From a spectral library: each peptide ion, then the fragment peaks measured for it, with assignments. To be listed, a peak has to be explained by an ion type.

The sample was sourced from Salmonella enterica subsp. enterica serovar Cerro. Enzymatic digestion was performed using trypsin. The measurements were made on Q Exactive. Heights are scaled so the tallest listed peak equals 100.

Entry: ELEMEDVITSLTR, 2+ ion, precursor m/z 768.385
175.119	29	y1
183.113	8	int. SL-18
185.165	17	int. VI-28
201.123	23	int. SL
213.160	13	int. VI
215.139	100	a2
225.123	42	b2-18
233.094	4	int. EM-28
243.081	6	int. EM-18
243.134	35	b2
245.077	6	int. ED
261.091	25	int. EM
276.166	5	y2
354.166	40	b3-18
372.177	31	b3
376.117	19	int. MED
389.254	5	y3
476.281	24	y4
560.298	5	y5-17
577.331	63	y5
632.249	5	b5
690.414	75	y6
789.482	41	y7
904.513	59	y8
1033.558	56	y9
1164.592	48	y10
1293.647	26	y11
Confidence in the match: high, 99%

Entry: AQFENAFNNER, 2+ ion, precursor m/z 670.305
101.071	7	immonium Q
102.055	5	immonium E
120.081	71	immonium F
158.092	14	y1-17
175.119	36	y1
183.076	59	b2-17
186.087	6	int. NA
200.103	100	b2
249.123	17	int. FE-28
277.118	16	int. FE
304.163	8	y2
347.174	10	b3
532.248	22	y4
679.314	59	y5
750.352	26	y6
993.430	31	y8
1140.507	69	y9
Confidence in the match: high, 99%

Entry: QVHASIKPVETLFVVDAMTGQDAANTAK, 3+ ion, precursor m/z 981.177
215.139	13	int. TL
216.098	20	int. NT
218.150	12	y2
319.197	18	y3
326.171	37	int. PVE
347.182	14	b3-18
348.167	13	b3-17
365.192	23	b3
419.205	14	b4-17
427.219	17	int. PVET
433.242	34	y4
436.230	20	b4
504.277	28	y5
506.241	12	b5-17
523.262	17	b5
575.314	47	y6
587.322	18	b11-17^2
618.336	37	b6-18
619.330	18	b6-17
636.349	29	b6
643.366	22	b12-18^2
643.864	32	b12-17^2
652.374	23	b12^2
687.372	12	int. PVETLF
690.338	34	y7
716.902	34	b13-18^2
717.404	39	b13-17^2
725.903	41	b13^2
766.434	27	b14-18^2
775.441	29	b14^2
818.395	19	y8
873.982	15	b16-17^2
875.421	97	y9
882.494	19	b16^2
958.455	12	y10-18
976.469	100	y10
1107.505	62	y11
1178.550	48	y12
1276.552	17	y13-17
1293.578	89	y13
1392.642	67	y14
1491.715	25	y15
1532.839	12	b14-17
1638.782	16	y16
Confidence in the match: high, 99%